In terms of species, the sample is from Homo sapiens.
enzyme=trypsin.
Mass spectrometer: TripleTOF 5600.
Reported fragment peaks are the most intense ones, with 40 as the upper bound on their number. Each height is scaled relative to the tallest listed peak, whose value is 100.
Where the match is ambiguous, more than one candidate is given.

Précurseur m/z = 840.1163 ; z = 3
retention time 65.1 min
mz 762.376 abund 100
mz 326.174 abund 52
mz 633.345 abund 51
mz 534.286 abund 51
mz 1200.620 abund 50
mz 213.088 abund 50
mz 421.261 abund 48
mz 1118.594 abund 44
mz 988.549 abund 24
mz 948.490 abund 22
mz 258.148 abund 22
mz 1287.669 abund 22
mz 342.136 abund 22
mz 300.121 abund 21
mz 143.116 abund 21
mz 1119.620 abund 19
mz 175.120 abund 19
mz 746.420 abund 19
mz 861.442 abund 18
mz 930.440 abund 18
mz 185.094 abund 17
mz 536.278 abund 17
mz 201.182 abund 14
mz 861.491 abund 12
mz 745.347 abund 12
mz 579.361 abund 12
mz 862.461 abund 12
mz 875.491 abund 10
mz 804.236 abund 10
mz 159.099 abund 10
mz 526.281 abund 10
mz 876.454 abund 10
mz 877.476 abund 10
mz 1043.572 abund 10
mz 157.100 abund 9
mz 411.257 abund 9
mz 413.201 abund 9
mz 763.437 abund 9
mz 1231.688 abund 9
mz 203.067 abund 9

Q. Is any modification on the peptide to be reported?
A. Yes. Modification(s): an iTRAQ 8-plex tag on the N-terminus.

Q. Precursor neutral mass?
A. 2517.327 Da, the result of (m/z minus 1.00728) times 3.

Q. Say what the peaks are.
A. 175.120: y1+; 185.094: internal-SP; 203.067: internal-DS; 213.088: internal-PD; 300.121: internal-SPD; 413.201: internal-ISPD; 421.261: y3+; 534.286: b2+; 536.278: y4+; 633.345: b3+; 745.347: y6-NH3+; 762.376: y6+; 948.490: b6+; 988.549: y8+; 1043.572: b7-H2O+; 1118.594: b8+; 1200.620: y10+; 1231.688: b9+; 1287.669: y11+

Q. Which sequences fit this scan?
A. [iTRAQ8plex]-NDVLDSLGISPDLLPEDFVR (0.99)

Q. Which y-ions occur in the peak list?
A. y1, y3, y4, y6, y8, y10 and y11.